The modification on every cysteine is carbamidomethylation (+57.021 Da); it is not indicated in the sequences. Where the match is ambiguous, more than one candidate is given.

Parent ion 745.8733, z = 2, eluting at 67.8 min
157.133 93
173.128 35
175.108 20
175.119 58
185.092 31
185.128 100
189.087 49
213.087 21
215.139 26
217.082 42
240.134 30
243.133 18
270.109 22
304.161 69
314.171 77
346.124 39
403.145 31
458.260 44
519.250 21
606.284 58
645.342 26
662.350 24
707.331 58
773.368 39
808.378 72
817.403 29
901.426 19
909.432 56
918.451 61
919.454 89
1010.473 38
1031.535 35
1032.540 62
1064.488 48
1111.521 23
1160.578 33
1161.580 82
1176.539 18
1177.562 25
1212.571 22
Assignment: ALEIYQKELGPDD 99%
PTMs: none | Elemental formula: C66H103N15O24 | Matched intensity: 28% | Bonds covered: 7 of 12 | Protein match: Kinesin light chain (P46825) | Residues: 372-384 | Measured neutral mass: 1489.732 Da | Order not shown by the fragments: A1-L2, K7-L9, P11-D13
Peak identities:
b2	185.13
a2	157.13
b3	314.17
y9	1064.49
y3	346.12
y7	773.37
y4	403.15
y10	1177.56
internal GPD	270.11
y8	901.43

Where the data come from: Species listed for the study: Homo sapiens and Doryteuthis pealeii. Multi-protease digestion for abundance proteomics, phosphopeptide enrichment, and solvent-shift protein stability assays; LC-MS/MS on an Orbitrap Exploris 480. Peptides were generated by digestion with trypsin. Acquisition: HCD on Orbitrap Exploris 480.